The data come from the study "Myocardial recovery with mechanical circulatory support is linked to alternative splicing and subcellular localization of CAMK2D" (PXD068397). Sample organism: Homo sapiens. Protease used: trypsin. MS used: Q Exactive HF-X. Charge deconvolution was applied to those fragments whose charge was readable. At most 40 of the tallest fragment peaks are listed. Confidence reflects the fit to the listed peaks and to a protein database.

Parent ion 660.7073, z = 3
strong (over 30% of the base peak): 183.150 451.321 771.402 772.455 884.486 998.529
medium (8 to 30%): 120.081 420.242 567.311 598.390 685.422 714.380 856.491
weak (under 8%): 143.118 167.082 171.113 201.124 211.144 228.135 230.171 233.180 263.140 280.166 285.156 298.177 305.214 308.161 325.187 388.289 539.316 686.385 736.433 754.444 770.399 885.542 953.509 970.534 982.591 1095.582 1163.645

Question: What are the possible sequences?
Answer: [TMTpro]-DFFGINPISSFK[TMTpro]
Probability correct: 99%
Other candidates: none in contention

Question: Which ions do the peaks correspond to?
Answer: y1 (451.321), y2 (598.390), y3 (685.422), y4 (772.455), y5 (885.542), y6 (982.591), b1 (420.242), b2 (567.311), b3 (714.380), b4 (771.402), b5 (884.486), b6 (998.529), b7 (1095.582), y4-H2O (754.444), a2 (539.316), a3 (686.385), a5 (856.491), a6 (970.534), int. GI-CO (143.118), int. GI (171.113), int. PI-CO (183.150), int. IS (201.124), int. PI (211.144), int. IN (228.135), int. PIS-H2O (280.166), int. GIN (285.156), int. PIS (298.177), int. INP (325.187), imm(F) (120.081), tag ion (305.214)

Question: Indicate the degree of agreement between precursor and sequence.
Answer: Calculated m/z 660.7077 implies an error of -0.6 ppm.

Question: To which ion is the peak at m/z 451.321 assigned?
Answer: Peak m/z 451.321 -> y1: the last residue (K), charge 1+.

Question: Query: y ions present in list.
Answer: y1, y2, y3, y4, y5 and y6.